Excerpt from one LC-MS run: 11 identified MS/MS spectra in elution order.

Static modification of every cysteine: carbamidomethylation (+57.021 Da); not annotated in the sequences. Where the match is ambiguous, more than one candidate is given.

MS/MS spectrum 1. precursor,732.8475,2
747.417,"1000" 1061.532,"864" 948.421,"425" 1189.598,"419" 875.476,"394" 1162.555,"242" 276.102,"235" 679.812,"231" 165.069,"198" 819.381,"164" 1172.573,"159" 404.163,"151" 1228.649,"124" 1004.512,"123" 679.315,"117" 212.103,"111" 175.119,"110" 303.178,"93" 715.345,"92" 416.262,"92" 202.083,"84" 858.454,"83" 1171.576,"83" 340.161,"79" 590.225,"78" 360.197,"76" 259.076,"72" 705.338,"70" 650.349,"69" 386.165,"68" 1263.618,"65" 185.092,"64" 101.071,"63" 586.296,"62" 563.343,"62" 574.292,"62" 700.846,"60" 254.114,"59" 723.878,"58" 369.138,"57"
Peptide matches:
  M[Oxidation]QQGEQPSFLQR, 99%
Error: -1.5 ppm | Protein match: Membrane protein FtsH1 (TGME49_259260, S8F7C1)
Annotated peaks: imm. Q at 101.07; y1 at 175.12; internal PS at 185.09; b2-CH4SO at 212.10; b2-NH3 at 259.08; b2 at 276.10; y2 at 303.18; b3-CH4SO at 340.16; b3 at 404.16; y3 at 416.26; y10-H2O 2+ at 586.30; b5 at 590.23; y6 at 747.42; y7-NH3 at 858.45; y7 at 875.48; y8 at 1004.51; y9 at 1061.53; y10-NH3 at 1172.57; y10 at 1189.60

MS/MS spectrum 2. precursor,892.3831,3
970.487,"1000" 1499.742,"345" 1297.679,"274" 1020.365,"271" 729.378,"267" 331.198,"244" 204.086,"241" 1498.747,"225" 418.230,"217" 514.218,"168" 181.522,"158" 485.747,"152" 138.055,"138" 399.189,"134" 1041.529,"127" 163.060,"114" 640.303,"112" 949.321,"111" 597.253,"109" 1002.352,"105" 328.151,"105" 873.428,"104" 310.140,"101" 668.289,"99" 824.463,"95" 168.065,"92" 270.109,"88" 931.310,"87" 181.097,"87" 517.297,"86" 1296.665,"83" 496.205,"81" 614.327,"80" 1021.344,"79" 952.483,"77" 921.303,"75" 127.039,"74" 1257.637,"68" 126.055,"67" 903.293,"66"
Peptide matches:
  VGCDEDSDAAPTEADTAPGSPDVSPSK, 90%
Error: +3.2 ppm | Protein match: Elongation of fatty acids protein (TGME49_253880, S8FDK9)
Annotated peaks: internal PTE-H2O at 310.14; internal PTE at 328.15; y3 at 331.20; internal APTE at 399.19; y4 at 418.23; y10 2+ at 485.75; internal PTEAD at 514.22; y5 at 517.30; y7 at 729.38; y9 at 873.43; b9-H2O at 931.31; b9 at 949.32; y10-H2O at 952.48; y10 at 970.49; b10-H2O at 1002.35; b10 at 1020.37; y11 at 1041.53

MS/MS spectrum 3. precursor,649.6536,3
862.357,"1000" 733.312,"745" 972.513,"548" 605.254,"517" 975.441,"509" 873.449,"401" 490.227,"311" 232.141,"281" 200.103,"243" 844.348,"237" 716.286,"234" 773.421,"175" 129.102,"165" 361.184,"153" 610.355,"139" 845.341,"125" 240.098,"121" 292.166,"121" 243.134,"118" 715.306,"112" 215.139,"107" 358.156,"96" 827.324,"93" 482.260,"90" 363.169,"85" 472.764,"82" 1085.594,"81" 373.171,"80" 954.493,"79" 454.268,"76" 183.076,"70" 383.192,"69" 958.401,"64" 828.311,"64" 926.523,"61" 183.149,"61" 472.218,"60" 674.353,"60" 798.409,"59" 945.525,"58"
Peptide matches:
  AQYKPIDGVIEQDEEGR, 99%
Error: +0.4 ppm | Protein match: Translocation protein SEC62 (TGME49_293570, S8GVG0)
Annotated peaks: b2-NH3 at 183.08; b2 at 200.10; internal IE-CO at 215.14; y2 at 232.14; internal IE at 243.13; internal YK at 292.17; y6-H2O 2+ at 358.16; y3 at 361.18; b3 at 363.17; internal PIDG at 383.19; internal KPID at 454.27; y4-H2O at 472.22; internal PIDGV at 482.26; y4 at 490.23; y5 at 605.25; y6-H2O at 715.31; y6-NH3 at 716.29; y6 at 733.31; b7-H2O at 798.41; y7-H2O at 844.35; y7 at 862.36; b8 at 873.45; b9 at 972.51; y8 at 975.44; b10 at 1085.59

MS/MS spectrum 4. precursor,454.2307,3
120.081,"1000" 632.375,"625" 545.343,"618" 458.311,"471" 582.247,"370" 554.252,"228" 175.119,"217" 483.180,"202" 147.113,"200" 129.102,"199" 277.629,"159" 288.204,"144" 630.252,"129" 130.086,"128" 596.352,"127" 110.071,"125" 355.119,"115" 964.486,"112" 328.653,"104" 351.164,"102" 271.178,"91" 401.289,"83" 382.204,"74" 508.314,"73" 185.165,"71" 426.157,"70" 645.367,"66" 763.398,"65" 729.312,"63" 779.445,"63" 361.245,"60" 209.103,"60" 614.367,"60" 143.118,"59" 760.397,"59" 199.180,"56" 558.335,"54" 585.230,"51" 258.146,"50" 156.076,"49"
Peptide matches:
  GCHAGVFSSGLLR, 99%
Error: -1.1 ppm | Protein match: Bacterial surface antigen (D15) domain-containing protein (TGME49_205570, A0A125YGM2)
Annotated peaks: imm. H at 110.07; imm. F at 120.08; y1 at 175.12; internal HA at 209.10; internal SGL at 258.15; y2-NH3 at 271.18; y2 at 288.20; b3 at 355.12; y3 at 401.29; b4 at 426.16; y4 at 458.31; b5 at 483.18; y5 at 545.34; a6 at 554.25; b6 at 582.25; y6-H2O at 614.37; y6 at 632.38; b7 at 729.31; y7 at 779.45
Likely co-fragmented peptide: IVALGFDSPTGKR, charge 3, m/z 454.26; its peaks: y5 at 558.34; y6 at 645.37; y7 at 760.40; y9 at 964.49

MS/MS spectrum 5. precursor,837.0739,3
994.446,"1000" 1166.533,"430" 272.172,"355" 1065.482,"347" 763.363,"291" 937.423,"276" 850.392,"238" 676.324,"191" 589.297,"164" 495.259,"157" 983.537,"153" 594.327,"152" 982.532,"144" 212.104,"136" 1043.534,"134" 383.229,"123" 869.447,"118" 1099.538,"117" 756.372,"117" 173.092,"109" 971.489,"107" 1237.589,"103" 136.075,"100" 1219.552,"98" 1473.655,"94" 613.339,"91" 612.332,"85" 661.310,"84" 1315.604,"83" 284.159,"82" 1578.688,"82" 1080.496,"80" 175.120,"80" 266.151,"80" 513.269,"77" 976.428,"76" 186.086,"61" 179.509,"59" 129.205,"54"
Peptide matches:
  ASAPSVVSLTSSNAATAGSSSSSTEPR, 99%
Error: +2.4 ppm | Protein match: Ubiquitin family protein (TGME49_212820, S8GH27)
Annotated peaks: internal AT at 173.09; y1 at 175.12; internal NA at 186.09; b3-H2O at 212.10; internal PSV-H2O at 266.15; y2 at 272.17; internal PSV at 284.16; internal PSVV at 383.23; b6-H2O at 495.26; b6 at 513.27; y5 at 589.30; b7-H2O at 594.33; b7 at 612.33; y6 at 676.32; y7 at 763.36; y8 at 850.39; y9 at 937.42; y10-H2O at 976.43; b11-H2O at 982.53; b11-H2O isotope at 983.54; y10 at 994.45; y11 at 1065.48; y12 at 1166.53; y13-H2O at 1219.55; y17-H2O at 1578.69

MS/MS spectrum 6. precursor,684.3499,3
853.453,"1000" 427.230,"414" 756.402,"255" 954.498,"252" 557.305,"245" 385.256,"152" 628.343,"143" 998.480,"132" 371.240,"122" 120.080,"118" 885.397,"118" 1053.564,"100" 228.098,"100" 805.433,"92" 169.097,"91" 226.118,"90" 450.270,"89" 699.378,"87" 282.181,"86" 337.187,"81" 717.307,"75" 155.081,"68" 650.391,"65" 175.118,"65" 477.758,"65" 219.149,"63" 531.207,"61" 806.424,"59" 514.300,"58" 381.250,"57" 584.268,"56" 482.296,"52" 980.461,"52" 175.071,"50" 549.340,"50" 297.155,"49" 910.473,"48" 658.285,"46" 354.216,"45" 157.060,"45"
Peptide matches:
  SSASSEPAPALVTPGAAGEPVR, 99%
Error: -2.5 ppm | Protein match: MIR domain-containing protein (TGME49_228630, S8GFY7)
Annotated peaks: internal PG at 155.08; b2-H2O at 157.06; internal PA at 169.10; b2 at 175.07; y1 at 175.12; internal PGA at 226.12; b3-H2O at 228.10; internal PAL at 282.18; internal PGAA at 297.16; internal PAPA at 337.19; y3-NH3 at 354.22; y3 at 371.24; internal PALV at 381.25; y9 2+ at 427.23; internal PAPAL at 450.27; y10 2+ at 477.76; internal PALVT at 482.30; b6-H2O at 531.21; internal PAPALV at 549.34; y5 at 557.31; y6 at 628.34; y7 at 699.38; b8 at 717.31; y8 at 756.40; y9 at 853.45; b10 at 885.40; y10 at 954.50; b11-H2O at 980.46; b11 at 998.48; y11 at 1053.56

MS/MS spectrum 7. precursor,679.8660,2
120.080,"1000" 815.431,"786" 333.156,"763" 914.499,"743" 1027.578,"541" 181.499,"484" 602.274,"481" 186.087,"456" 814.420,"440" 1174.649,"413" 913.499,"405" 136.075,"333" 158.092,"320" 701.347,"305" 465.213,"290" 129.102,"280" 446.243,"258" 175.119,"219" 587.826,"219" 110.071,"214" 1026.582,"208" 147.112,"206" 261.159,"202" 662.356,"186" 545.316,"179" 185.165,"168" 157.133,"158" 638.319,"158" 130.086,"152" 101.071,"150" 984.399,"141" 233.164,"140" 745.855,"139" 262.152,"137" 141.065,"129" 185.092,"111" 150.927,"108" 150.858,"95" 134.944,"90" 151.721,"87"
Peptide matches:
  NAFLVLVHCASK, 99%
Error: -0.1 ppm
Annotated peaks: imm. H at 110.07; imm. F at 120.08; y1-H2O at 129.10; y1-NH3 at 130.09; y1 at 147.11; a2 at 158.09; b2 at 186.09; internal FL-CO at 233.16; internal FL at 261.16; b3 at 333.16; b4 at 446.24; y4 at 465.21; b5 at 545.32; y5 at 602.27; y6 at 701.35; y7 at 814.42; y8 at 913.50; y9 at 1026.58

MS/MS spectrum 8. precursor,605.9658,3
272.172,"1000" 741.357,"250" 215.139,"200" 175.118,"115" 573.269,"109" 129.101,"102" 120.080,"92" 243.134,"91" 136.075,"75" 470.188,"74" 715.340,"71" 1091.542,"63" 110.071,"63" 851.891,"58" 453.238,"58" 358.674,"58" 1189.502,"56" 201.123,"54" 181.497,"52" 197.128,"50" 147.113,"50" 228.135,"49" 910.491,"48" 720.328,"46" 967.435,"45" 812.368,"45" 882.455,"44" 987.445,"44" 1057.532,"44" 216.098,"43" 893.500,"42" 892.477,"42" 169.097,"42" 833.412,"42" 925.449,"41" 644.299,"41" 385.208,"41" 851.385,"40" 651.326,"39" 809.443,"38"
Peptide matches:
  ELIDLKDTM[Oxidation]PAADDPR, 90%
Error: +1.9 ppm | Protein match: Inner membrane complex protein IMC2A (IMC2A, S8G6H2)
Annotated peaks: internal PA at 169.10; y1 at 175.12; a2 at 215.14; b2 at 243.13; y2 at 272.17; b4-H2O at 453.24; internal PAADD at 470.19; y5 at 573.27; y6 at 644.30; b13 2+ at 715.34; y7 at 741.36; b7-H2O at 809.44; b15-H2O 2+ at 812.37; b8-H2O at 910.49; b9-H2O at 1057.53

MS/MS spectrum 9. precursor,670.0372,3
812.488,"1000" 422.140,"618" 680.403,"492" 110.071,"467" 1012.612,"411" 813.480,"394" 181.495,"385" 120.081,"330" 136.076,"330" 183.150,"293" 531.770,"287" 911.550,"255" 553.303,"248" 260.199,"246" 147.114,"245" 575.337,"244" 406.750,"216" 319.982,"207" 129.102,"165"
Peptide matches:
  QYM[Oxidation]PLPLHTVPEAAALLK, 90%
Error: +1.7 ppm | Protein match: XRN 5'-3' exonuclease N-terminus protein (TGME49_242830, A0A125YXQ5)
Annotated peaks: imm. H at 110.07; y1-H2O at 129.10; imm. Y at 136.08; y1 at 147.11; y2 at 260.20; y8 2+ at 406.75; b3-NH3 at 422.14; internal PEAAAL at 553.30; y11 2+ at 575.34; y13 2+ at 680.40; y8 at 812.49; y9 at 911.55; y10 at 1012.61

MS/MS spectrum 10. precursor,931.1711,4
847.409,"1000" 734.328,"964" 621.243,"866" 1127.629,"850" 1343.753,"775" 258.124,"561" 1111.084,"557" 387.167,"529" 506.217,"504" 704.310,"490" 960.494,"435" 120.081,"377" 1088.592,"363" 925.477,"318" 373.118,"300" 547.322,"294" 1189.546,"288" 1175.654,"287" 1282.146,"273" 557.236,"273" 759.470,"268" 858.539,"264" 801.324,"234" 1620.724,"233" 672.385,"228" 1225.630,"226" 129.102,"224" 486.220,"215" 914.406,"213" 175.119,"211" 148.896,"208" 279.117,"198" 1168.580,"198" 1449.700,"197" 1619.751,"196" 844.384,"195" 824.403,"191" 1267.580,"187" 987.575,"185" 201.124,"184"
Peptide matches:
  AWEVPCDIAFPCATQNEISEEDAQLLIDNGCR, 90%
Error: +1.6 ppm | Protein match: glutamate dehydrogenase (NADP(+)) (TGME49_293180, A0A125YZM4)
Annotated peaks: imm. F at 120.08; y1 at 175.12; internal IS at 201.12; b2 at 258.12; internal PCD at 373.12; b3 at 387.17; y4 at 506.22; y5 at 621.24; internal PCDIAF at 704.31; y6 at 734.33; y7 at 847.41; y8 at 960.49; b10 at 1189.55; y14 at 1619.75
Likely co-fragmented peptide: FMVPSDVVM[Oxidation]LEGQPASTEVVIGLTTR, charge 3, m/z 931.48; its peaks: b2 at 279.12; y5 at 547.32; y7 at 759.47; y8 at 858.54; y13 at 1343.75

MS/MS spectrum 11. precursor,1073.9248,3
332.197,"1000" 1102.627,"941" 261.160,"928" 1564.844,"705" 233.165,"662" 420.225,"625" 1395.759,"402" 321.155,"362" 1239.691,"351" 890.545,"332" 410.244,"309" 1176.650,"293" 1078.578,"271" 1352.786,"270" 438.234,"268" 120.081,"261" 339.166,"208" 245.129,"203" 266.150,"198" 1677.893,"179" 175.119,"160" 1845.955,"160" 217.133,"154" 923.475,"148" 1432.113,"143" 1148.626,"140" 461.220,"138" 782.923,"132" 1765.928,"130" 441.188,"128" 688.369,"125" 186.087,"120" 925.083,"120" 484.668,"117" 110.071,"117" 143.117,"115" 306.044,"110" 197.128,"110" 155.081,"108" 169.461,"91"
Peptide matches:
  FIAVPGPSVPVPFFSLPDIHPDQVVYILR, 90%
Error: -0.2 ppm | Protein match: MAG1 (MAG1, S8F4K6)
Annotated peaks: imm. H at 110.07; imm. F at 120.08; internal PG at 155.08; y1 at 175.12; internal VP at 197.13; internal PF-CO at 217.13; a2 at 233.17; internal PF at 245.13; b2 at 261.16; b3 at 332.20; internal PGPS at 339.17; internal PGPSV at 438.23; y13 2+ at 782.92; y7 at 890.55; y18 2+ at 1078.58; y9 at 1102.63; y20 2+ at 1176.65; y10 at 1239.69; y11 at 1352.79; y13 at 1564.84

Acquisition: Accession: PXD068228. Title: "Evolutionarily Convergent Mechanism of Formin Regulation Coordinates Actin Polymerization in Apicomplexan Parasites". The sample was taken from Toxoplasma gondii ME49. Sample conditions: strain: ME49; extract: in-gel tryptic digest. Protease for the digest: trypsin. Acquired on Orbitrap Eclipse.